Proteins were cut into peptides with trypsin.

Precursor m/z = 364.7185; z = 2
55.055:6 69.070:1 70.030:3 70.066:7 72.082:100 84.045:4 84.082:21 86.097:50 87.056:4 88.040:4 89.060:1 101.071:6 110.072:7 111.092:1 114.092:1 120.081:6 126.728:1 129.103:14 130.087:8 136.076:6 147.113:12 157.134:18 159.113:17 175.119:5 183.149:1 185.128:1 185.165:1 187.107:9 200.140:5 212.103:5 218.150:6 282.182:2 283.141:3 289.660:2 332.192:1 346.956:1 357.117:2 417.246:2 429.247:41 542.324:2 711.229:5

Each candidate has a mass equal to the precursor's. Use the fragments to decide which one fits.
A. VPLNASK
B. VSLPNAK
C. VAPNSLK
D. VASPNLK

VSLPNAK, listed as B. The b and y ions that match come to 1 for A, 6 for B, 1 for C and 1 for D.

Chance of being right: 99%
Labelled peaks: 72.08 is immonium V, 86.10 is immonium L/I, 429.25 is y4, 84.08 is immonium K-NH3, 159.11 is a2, 129.10 is y1-H2O, 147.11 is y1, 187.11 is b2, 130.09 is y1-NH3, 70.07 is immonium P, 218.15 is y2, 200.14 is y2-H2O, 212.10 is int(PN), 87.06 is immonium N, 283.14 is int(PNA), 282.18 is b3-H2O, 542.32 is y5, 332.19 is y3